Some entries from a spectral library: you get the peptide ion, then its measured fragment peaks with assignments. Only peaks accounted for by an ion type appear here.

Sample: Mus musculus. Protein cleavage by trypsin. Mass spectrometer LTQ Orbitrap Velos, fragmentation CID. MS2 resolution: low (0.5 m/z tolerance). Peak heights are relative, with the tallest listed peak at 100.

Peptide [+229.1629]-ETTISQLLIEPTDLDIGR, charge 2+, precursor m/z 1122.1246
345.22=27 "y3";359.21=10 "b1";
561.29=25 "b3";562.24=10 "b3 isotope";
573.35=40 "y5";574.43=20 "y5 isotope";
656.46=11 "b4-H2O";674.40=28 "b4";
675.45=14 "b4 isotope";761.42=17 "b5";
871.47=18 "b6-H2O";886.48=100 "y8";
889.40=41 "b6";890.52=28 "b6 isotope";
997.49=27 "y9-H2O";1002.52=91 "b7";
1015.42=62 "y9";1087.63=9 "a8";
1098.58=10 "b8-NH3";1128.51=10 "y10";
1228.69=73 "b9";1241.59=37 "y11";
1354.64=13 "y12";1357.75=71 "b10";
1569.74=28 "y14";1670.76=13 "b13";
1898.85=9 "b15"
How sure: 99%

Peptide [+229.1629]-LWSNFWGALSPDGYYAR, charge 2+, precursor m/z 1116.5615
629.29=100 "y5";630.23=28 "y5 isotope";
841.35=33 "y7";842.48=11 "y7 isotope";
877.50=33 "b5";928.35=29 "y8";
929.33=16 "y8 isotope";1035.48=10 "a6";
1041.42=21 "y9";1042.32=8 "y9 isotope";
1063.43=35 "b6";1064.51=12 "b6 isotope";
1107.55=21 "precursor-H2O 2+";1169.47=48 "y11";
1170.50=13 "y11 isotope";1191.56=45 "b8";
1192.58=10 "b8 isotope";1304.67=48 "b9";
1305.72=14 "b9 isotope";1338.49=9 "y12-NH3";
1355.53=42 "y12";1356.64=10 "y12 isotope";
1373.67=10 "b10-H2O";1391.65=46 "b10";
1392.72=14 "b10 isotope";1502.61=21 "y13";
1603.70=70 "b12";1604.74=23 "b12 isotope";
1616.58=12 "y14";1703.63=20 "y15";
1889.64=31 "y16";1890.69=10 "y16 isotope"
How sure: 99%